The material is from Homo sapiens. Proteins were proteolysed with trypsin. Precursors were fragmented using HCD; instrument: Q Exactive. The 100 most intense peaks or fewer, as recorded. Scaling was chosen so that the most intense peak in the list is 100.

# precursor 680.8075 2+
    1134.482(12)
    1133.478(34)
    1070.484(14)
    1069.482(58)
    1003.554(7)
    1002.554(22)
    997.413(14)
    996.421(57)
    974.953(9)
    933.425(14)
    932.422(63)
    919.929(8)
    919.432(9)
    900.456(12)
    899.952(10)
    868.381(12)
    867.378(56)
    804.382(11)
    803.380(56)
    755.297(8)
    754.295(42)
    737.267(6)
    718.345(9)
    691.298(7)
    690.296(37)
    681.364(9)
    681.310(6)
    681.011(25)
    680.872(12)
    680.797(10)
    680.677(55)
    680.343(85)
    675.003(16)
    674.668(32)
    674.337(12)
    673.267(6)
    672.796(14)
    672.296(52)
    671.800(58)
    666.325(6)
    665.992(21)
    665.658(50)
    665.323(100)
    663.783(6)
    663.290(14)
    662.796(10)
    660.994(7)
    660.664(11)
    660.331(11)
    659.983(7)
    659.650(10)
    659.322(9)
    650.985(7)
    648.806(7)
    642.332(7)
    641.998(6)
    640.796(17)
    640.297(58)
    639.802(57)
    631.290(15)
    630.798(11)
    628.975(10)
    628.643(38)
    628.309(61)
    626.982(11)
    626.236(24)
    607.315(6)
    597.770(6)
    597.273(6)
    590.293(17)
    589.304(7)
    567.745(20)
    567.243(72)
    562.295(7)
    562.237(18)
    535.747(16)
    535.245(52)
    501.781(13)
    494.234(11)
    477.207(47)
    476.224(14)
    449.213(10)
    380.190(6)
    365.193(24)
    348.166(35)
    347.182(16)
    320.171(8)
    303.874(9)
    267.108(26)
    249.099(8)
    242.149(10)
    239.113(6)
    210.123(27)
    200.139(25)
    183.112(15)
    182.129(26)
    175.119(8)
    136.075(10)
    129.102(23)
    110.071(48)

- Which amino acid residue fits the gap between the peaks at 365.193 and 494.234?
  gap=129.041; residue=glutamate (E); residue mass=129.043

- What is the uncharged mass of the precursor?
  Neutral mass = 2 × (m/z − 1.00728) = 1359.600 Da.

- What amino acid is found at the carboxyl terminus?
  Arginine, written R.

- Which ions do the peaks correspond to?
  y1 at 175.119, y5 at 626.236, y6 at 754.295, y7 at 867.378, y8 at 996.421, y9 at 1133.478, y9++ at 567.243, b3 at 365.193, b4 at 494.234, b5 at 607.315, y5-CH4SO at 562.237, y6-CH4SO at 690.296, y6-NH3 at 737.267, y7-CH4SO at 803.380, y8-CH4SO at 932.422, y9-CH4SO at 1069.482, y9-CH4SO++ at 535.245, b2-H2O at 210.123, b3-H2O at 347.182, b3-NH3 at 348.166, b4-H2O at 476.224, b4-NH3 at 477.207, b5-H2O at 589.304, b5-NH3 at 590.293, b6-NH3 at 718.345, a2 at 200.139, parent-CH4SO++ at 648.806, parent-H2O++ at 671.800, int. HEI at 380.190, imm H at 110.071, y9-CH4SO++ isotope at 535.747, y9++ isotope at 567.745, parent-H2O++ isotope at 672.296, parent-H2O++ 2nd isotope at 672.796, y6-CH4SO isotope at 691.298, y6 isotope at 755.297, y7-CH4SO isotope at 804.382, y7 isotope at 868.381, y8-CH4SO isotope at 933.425, y9-CH4SO isotope at 1070.484, y9 isotope at 1134.482

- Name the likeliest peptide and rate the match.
    QVHEIQSC[Carbamidomethyl]M[Oxidation]GR, 0.99

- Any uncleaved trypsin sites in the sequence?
  No missed sites.

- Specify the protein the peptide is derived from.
  Golgi SNAP receptor complex member 2 (GOSR2, O14653), residues 11 to 21.

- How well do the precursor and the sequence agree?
  The error is -1.4 ppm relative to the theoretical m/z of 680.8085.